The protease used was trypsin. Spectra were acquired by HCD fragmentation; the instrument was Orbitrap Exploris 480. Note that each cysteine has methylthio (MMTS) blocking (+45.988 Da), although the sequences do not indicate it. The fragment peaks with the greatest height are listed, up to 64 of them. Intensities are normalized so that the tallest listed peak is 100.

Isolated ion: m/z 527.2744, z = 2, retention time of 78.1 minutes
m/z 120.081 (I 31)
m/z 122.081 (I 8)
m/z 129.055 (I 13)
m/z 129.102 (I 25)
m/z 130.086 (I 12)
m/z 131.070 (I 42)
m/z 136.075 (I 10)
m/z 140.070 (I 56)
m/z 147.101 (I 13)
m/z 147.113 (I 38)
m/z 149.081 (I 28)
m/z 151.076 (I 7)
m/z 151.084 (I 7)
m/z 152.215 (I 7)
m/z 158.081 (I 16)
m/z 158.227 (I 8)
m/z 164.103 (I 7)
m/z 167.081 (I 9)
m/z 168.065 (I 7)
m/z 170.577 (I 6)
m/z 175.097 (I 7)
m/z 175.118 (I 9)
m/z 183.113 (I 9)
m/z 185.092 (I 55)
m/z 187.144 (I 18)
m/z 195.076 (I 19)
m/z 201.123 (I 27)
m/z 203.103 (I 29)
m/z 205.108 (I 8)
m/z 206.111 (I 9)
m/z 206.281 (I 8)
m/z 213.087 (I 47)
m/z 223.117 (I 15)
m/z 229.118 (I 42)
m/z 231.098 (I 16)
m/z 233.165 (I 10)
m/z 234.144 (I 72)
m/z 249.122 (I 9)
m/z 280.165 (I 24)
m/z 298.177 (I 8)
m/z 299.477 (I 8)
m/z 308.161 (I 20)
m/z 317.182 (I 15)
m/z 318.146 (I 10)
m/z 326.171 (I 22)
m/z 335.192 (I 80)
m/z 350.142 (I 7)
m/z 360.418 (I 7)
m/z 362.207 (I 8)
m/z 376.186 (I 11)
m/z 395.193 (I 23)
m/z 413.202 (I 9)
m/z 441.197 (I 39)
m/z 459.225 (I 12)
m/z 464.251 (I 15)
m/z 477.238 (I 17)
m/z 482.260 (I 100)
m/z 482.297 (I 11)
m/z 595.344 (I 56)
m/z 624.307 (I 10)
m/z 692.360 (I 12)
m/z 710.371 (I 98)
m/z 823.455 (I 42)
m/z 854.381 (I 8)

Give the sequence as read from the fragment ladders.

The uncharged mass of the precursor at m/z 527.2744 (2+) is 1052.534 Da.

y series, read from the C-terminus, beginning at water plus a proton (19.018):
y1 147.113: +128.095 = K
y2 234.144: +87.031 = S
y3 335.192: +101.048 = T
y4 482.260: +147.068 = F
y5 595.344: +113.084 = L/I
y6 710.371: +115.027 = D
y7 823.455: +113.084 = L/I
Spacing between the final y ion and MH+: 230.09 = tentatively E + T, order unknown

These singly charged ions give only part of the sequence: {230.09}LDLFTSK. L stands for leucine or isoleucine, which have the same mass.

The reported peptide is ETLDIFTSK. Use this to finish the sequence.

The gap of 230.09 is ET, calculated 230.090.
Its calculated mass is 1052.539 Da, and the precursor gives 1052.534.

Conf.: 99%
Peak assignments:
120.08,Imm-F
129.10,y1-H2O
130.09,y1-NH3
147.11,y1
201.12,int(LD-CO)
203.10,a2
213.09,b2-H2O
229.12,int(LD)
231.10,b2
234.14,y2
249.12,int(FT)
298.18,y5++
317.18,y3-H2O
326.17,b3-H2O
335.19,y3
362.21,int(IFT)
376.19,int(DIF)
441.20,b4-H2O
464.25,y4-H2O
477.24,int(DIFT)
482.26,y4
595.34,y5
692.36,y6-H2O
710.37,y6
823.46,y7